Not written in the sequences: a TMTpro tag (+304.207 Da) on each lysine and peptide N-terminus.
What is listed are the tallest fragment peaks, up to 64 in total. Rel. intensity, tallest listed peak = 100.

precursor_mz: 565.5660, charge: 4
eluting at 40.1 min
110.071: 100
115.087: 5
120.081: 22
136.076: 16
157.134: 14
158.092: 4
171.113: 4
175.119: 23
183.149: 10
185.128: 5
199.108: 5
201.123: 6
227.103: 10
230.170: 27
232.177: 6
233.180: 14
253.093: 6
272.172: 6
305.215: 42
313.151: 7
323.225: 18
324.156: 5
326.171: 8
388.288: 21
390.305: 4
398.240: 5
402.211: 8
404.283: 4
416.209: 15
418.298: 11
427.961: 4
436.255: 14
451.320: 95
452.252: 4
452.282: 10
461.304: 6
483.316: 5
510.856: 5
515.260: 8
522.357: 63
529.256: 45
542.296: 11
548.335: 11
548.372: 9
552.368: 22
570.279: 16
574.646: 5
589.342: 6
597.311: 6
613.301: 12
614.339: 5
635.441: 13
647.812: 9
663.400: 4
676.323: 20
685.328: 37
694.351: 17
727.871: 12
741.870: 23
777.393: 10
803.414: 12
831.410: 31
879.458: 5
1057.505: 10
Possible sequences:
  SNMGHPEPASGLAALAK: 0.99
Modified residues: only the fixed ones; Formula: C86[13C]14H165N23[15N]4O29S; Matched intensity: 60%; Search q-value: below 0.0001; Neutral mass: 2258.235 Da
Marked peaks:
H immonium 110.071
int(LA-28) 157.134
int(GL) 171.113
int(LA) 185.128
int(PE-28) 199.108
int(PE) 227.103
tag ion 305.215
int(PASG) 313.151
int(PEP) 324.156
b5^2 416.209
y1 451.320
y2 522.357
b7^2 529.256
b9^2 613.301
y3 635.441
b10-18^2 647.812
b11-18^2 676.323
b11^2 685.328
b4 694.351
b12^2 741.870
b13^2 777.393
a5 803.414
b5 831.410
b7 1057.505

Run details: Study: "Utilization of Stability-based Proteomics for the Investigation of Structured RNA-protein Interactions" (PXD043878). Sample species: Homo sapiens. The peptides result from digestion with trypsin. Run on Orbitrap Exploris 480, fragmented with HCD.